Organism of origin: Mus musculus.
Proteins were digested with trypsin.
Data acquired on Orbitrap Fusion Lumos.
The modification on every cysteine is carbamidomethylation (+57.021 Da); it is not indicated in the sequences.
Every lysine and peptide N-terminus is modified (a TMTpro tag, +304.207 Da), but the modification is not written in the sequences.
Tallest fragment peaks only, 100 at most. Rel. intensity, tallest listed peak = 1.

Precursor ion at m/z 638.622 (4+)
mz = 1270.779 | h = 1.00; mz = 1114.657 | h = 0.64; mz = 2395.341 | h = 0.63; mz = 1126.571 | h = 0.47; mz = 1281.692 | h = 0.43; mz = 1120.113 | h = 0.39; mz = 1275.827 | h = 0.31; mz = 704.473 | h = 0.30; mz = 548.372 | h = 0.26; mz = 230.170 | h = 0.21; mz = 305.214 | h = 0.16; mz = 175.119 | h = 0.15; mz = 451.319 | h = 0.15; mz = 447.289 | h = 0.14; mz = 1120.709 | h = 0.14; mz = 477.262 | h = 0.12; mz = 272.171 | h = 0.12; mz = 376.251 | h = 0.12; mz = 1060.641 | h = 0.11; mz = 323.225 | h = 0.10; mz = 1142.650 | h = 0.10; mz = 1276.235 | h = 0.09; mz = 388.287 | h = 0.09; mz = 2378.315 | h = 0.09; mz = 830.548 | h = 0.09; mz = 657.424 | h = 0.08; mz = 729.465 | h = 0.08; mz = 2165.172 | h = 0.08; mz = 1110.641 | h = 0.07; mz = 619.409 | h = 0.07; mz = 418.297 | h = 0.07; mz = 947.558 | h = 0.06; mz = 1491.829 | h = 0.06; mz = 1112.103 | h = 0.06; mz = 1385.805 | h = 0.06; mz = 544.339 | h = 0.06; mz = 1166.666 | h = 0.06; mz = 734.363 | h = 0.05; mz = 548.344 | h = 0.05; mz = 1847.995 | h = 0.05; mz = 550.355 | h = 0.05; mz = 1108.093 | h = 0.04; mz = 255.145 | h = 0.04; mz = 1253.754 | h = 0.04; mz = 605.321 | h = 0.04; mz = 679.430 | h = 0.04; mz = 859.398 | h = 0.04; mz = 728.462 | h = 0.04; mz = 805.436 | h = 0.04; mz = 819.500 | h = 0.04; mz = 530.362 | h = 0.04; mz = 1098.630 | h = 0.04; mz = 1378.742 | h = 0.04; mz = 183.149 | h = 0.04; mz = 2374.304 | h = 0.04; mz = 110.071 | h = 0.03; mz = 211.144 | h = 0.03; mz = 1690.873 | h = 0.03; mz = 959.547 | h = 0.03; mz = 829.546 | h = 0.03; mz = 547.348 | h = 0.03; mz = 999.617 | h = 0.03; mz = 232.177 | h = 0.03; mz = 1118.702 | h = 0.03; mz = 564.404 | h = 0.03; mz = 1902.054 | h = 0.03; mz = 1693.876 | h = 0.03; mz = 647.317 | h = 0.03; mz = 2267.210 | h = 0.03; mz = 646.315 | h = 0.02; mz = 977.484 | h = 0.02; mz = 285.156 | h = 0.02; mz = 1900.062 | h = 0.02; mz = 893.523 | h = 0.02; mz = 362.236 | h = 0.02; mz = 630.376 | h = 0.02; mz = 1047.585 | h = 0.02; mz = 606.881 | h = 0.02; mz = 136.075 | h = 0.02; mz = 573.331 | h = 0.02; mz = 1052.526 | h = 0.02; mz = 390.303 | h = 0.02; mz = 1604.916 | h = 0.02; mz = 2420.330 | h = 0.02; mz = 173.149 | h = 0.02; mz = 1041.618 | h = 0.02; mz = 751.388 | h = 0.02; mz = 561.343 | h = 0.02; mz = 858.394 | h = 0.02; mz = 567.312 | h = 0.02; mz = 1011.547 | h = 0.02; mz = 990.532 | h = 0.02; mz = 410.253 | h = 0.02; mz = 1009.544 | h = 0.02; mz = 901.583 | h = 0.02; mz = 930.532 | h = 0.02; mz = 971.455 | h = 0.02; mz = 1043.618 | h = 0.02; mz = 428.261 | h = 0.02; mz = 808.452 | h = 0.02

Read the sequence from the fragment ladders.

The precursor has m/z 638.622 and charge 4+, which gives a neutral mass of 2550.459 Da.

Reading the y ions from the C-terminus, with water plus a proton (19.018) as the start:
y1 175.119: +156.101 = R
y2 272.171: +97.052 = P
y3 704.473: +432.302 = K(+304.21)
y4 819.500: +115.027 = D
y5 947.558: +128.058 = Q
y6 1060.641: +113.083 = L/I
y8 1270.779: +210.138 = maybe L/I + P; order not shown
y9 1385.805: +115.026 = D
MH+ exceeds the last y ion by 1165.66, corresponding to a stretch that the mass alone does not identify

For the b series, read from the N-terminus and start from a proton (1.007):
b1 362.236: +361.229 = G with the terminal +304.21
b2 477.262: +115.026 = D
b3 605.321: +128.059 = Q
b4 734.363: +129.042 = E
b5 1166.666: +432.303 = K(+304.21)
b6 1281.692: +115.026 = D
b7 1378.742: +97.050 = P
b8 1491.829: +113.087 = L/I
b9 1604.916: +113.087 = L/I
b11 1847.995: +243.079 = maybe D + Q, or E + N; order not shown
Last b ion to whole peptide (MH+, less water): 685.46 = a stretch that the mass alone does not identify

Answer: the peptide is GDQEKDPLLQDKPR, with calculated mass 2550.459 Da. Telling L from I takes more than these masses.

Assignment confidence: confident
Peak identities: y8 (1270.779), b6 (1281.692), y3 (704.473), tag ion (305.214), y1 (175.119), b2 (477.262), y2 (272.171), y6 (1060.641), prec 2+ (1276.235), y5 (947.558), b8 (1491.829), y9 (1385.805), b5 (1166.666), b4 (734.363), b11 (1847.995), y2-NH3 (255.145), y8-NH3 (1253.754), b3 (605.321), int. DQEK (805.436), y4 (819.500), b7 (1378.742), int. PLLQDK (999.617), b1 (362.236), b9 (1604.916), int. PLLQD (567.312), y4 2+ (410.253), y5-NH3 (930.532), y6-NH3 (1043.618)